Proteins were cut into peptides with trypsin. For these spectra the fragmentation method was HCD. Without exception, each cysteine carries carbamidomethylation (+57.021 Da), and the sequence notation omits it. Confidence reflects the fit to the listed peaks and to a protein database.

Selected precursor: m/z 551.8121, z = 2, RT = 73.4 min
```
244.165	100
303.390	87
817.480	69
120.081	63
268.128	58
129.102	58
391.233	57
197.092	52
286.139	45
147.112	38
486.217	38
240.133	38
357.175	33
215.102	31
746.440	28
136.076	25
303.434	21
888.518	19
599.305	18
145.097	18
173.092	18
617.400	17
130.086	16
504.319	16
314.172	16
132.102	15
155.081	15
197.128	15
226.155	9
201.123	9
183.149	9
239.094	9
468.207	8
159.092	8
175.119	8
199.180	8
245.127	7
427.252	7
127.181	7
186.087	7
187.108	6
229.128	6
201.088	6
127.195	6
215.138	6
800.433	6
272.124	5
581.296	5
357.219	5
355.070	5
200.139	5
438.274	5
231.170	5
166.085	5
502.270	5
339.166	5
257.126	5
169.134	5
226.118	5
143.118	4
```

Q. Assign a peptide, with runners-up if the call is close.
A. [Acetyl]-ATAAELLFPK (prob. 0.99)

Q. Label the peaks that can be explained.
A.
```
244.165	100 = y2
303.390	87 = ?
817.480	69 = y7
120.081	63 = imm(F)
268.128	58 = b3-H2O
129.102	58 = y1-H2O
391.233	57 = y3
197.092	52 = b2-H2O
286.139	45 = b3
147.112	38 = y1
486.217	38 = b5
240.133	38 = ?
357.175	33 = b4
215.102	31 = b2
746.440	28 = y6
136.076	25 = ?
303.434	21 = ?
888.518	19 = y8
599.305	18 = b6
145.097	18 = TA-CO internal
173.092	18 = TA internal
617.400	17 = y5
130.086	16 = y1-NH3
504.319	16 = y4
314.172	16 = AEL internal
132.102	15 = ?
155.081	15 = TA-H2O internal
197.128	15 = ?
226.155	9 = y2-H2O
201.123	9 = ?
183.149	9 = ?
239.094	9 = ?
468.207	8 = b5-H2O
159.092	8 = ?
175.119	8 = ?
199.180	8 = ?
245.127	7 = FP internal
427.252	7 = AELL internal
127.181	7 = ?
186.087	7 = ?
187.108	6 = a2
229.128	6 = ?
201.088	6 = AE internal
127.195	6 = ?
215.138	6 = ?
800.433	6 = ?
272.124	5 = AAE internal
581.296	5 = b6-H2O
357.219	5 = ?
355.070	5 = ?
200.139	5 = ?
438.274	5 = ?
231.170	5 = ?
166.085	5 = ?
502.270	5 = ?
339.166	5 = b4-H2O
257.126	5 = ?
169.134	5 = ?
226.118	5 = ?
143.118	4 = ?
```

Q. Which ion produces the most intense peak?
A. m/z 244.165 is y2: the last 2 residues (PK), charge 1+.

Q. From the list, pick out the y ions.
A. y1, y2, y3, y4, y5, y6, y7 and y8.

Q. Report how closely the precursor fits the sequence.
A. Calculated m/z 551.8108 implies an error of +2.4 ppm.